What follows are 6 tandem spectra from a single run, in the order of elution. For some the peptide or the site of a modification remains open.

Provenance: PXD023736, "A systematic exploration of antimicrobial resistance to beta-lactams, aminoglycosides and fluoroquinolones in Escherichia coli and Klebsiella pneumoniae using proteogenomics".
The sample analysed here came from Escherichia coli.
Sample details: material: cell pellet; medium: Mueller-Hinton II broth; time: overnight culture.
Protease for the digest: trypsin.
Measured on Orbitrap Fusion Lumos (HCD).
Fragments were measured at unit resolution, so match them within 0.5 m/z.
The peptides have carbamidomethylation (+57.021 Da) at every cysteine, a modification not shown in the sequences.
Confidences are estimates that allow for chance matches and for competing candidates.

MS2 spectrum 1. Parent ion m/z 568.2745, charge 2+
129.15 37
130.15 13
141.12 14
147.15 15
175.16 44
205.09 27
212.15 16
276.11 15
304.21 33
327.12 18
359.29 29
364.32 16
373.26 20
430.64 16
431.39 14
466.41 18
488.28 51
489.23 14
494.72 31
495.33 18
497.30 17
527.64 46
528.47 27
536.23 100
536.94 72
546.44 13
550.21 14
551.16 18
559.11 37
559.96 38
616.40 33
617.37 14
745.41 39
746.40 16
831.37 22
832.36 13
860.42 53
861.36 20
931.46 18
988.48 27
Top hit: M(ox)GADEKEAIR
Match confidence: confident, 99%
Modified residues: oxidation on M1 | Mass error: +0.5 ppm | Bond coverage: 8 of 9 | Measured neutral mass: 1134.534 Da
Peak labels: 175.16: y1 | 359.29: y3 | 488.28: y4 | 616.40: y5 | 745.41: y6 | 373.26: y6 2+ | 860.42: y7 | 430.64: y7 2+ | 931.46: y8 | 466.41: y8 2+ | 988.48: y9 | 494.72: y9 2+ | 205.09: b2 | 276.11: b3 | 364.32: y6-H2O 2+ | 831.37: b8-NH3 | 559.11: parent-H2O 2+ | 489.23: y4 isotope | 617.37: y5 isotope | 746.40: y6 isotope | 832.36: b8-NH3 isotope | 861.36: y7 isotope

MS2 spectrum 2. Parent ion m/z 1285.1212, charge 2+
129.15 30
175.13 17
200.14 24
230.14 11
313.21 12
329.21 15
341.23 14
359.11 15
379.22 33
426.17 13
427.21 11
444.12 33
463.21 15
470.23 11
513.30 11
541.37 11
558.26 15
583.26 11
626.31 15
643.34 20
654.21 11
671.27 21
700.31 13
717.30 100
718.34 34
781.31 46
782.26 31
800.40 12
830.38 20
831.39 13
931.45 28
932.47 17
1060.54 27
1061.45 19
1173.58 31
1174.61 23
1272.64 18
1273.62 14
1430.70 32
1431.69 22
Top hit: AKEDNIEM(ox)QGTVLETLPNTM(ox)FR
Match confidence: fairly confident, 90%
Modified residues: oxidation on M8 and oxidation on M20 | Mass error: +3.1 ppm | Bond coverage: 8 of 21 | Measured neutral mass: 2568.228 Da
Peak labels: 175.13: y1 | 781.31: y6 | 200.14: b2 | 329.21: b3 | 444.12: b4 | 558.26: b5 | 671.27: b6 | 800.40: b7 | 426.17: b4-H2O | 541.37: b5-NH3 | 654.21: b6-NH3 | 643.34: a6

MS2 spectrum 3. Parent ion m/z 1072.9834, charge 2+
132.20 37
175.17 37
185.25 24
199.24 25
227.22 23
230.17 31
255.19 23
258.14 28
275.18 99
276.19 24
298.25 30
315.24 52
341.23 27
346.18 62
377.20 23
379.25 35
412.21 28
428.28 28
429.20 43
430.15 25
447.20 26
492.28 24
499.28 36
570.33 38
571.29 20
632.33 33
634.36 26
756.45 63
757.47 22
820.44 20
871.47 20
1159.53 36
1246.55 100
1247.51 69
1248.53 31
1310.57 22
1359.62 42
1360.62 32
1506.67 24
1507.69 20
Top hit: NCATQFISCQDSVAALGM(ox)R
Match confidence: confident, 99%
Modified residues: oxidation on M18 | Mass error: +3.4 ppm | Bond coverage: 9 of 18 | Measured neutral mass: 2143.952 Da
Peak labels: 175.17: y1 | 379.25: y3 | 492.28: y4 | 634.36: y6 | 820.44: y8 | 1310.57: y12 | 275.18: b2 | 346.18: b3 | 447.20: b4 | 258.14: b2-NH3 | 429.20: b4-H2O

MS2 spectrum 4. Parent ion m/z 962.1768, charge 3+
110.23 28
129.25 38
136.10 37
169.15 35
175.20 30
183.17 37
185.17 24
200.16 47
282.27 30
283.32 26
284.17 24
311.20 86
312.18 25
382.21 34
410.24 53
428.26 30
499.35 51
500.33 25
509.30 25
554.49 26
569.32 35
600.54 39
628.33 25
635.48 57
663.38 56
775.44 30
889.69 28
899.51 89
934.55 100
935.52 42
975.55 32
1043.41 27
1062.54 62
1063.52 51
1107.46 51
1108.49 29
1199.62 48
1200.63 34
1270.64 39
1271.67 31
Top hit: (pyro)-QAQVVM(ox)HDQAPALIIAHSTVFEPVRK
Match confidence: fairly confident, 90%
Modified residues: cyclisation to pyroglutamate on the N-terminus and oxidation on M6 | Mass error: +0.7 ppm | Bond coverage: 12 of 25 | Measured neutral mass: 2883.509 Da
Peak labels: 499.35: y4 | 628.33: y5 | 775.44: y6 | 975.55: y8 | 1062.54: y9 | 1199.62: y10 | 600.54: y10 2+ | 1270.64: y11 | 889.69: y16 2+ | 183.17: b2 | 311.20: b3 | 410.24: b4 | 509.30: b5 | 1107.46: b10 | 554.49: b10 2+ | 110.23: immonium H | 1063.52: y9 isotope | 1108.49: b10 isotope | 1200.63: y10 isotope | 1271.67: y11 isotope

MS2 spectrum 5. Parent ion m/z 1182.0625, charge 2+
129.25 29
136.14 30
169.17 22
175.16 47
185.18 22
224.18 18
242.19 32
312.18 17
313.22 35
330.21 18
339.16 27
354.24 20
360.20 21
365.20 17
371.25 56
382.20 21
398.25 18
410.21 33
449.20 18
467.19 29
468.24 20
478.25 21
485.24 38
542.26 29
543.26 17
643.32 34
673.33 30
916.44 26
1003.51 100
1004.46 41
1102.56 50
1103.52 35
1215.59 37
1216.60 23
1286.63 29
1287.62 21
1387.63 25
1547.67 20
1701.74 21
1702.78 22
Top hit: DGPSAGIAM(ox)CTALVSCLTGNPVR
Match confidence: confident, 99%
Modified residues: oxidation on M9 | Mass error: +1.1 ppm | Bond coverage: 12 of 22 | Measured neutral mass: 2362.110 Da
Peak labels: 175.16: y1 | 371.25: y3 | 485.24: y4 | 542.26: y5 | 643.32: y6 | 916.44: y8 | 1003.51: y9 | 1102.56: y10 | 1215.59: y11 | 1286.63: y12 | 1387.63: y13 | 1547.67: y14 | 354.24: y3-NH3 | 339.16: b4-H2O | 410.21: b5-H2O | 467.19: b6-H2O | 242.19: a3 | 1004.46: y9 isotope | 1103.52: y10 isotope | 1216.60: y11 isotope | 1287.62: y12 isotope

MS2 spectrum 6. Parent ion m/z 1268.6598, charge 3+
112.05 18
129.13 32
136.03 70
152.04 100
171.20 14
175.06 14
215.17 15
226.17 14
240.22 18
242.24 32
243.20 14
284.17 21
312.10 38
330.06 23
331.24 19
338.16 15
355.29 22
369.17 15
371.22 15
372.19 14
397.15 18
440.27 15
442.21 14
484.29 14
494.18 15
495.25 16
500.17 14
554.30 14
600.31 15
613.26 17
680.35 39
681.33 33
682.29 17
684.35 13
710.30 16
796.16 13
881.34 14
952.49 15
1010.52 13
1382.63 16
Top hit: ELEKLENSLGGIKDM(ox)GGLPDALFVIDADHEHIAIK
Match confidence: tentative, 60%
Measured neutral mass: 3802.958 Da
Peak labels: 710.30: y6 | 952.49: y17 2+ | 500.17: b4 | 613.26: b5 | 129.13: y1-H2O | 242.24: y2-H2O | 215.17: a2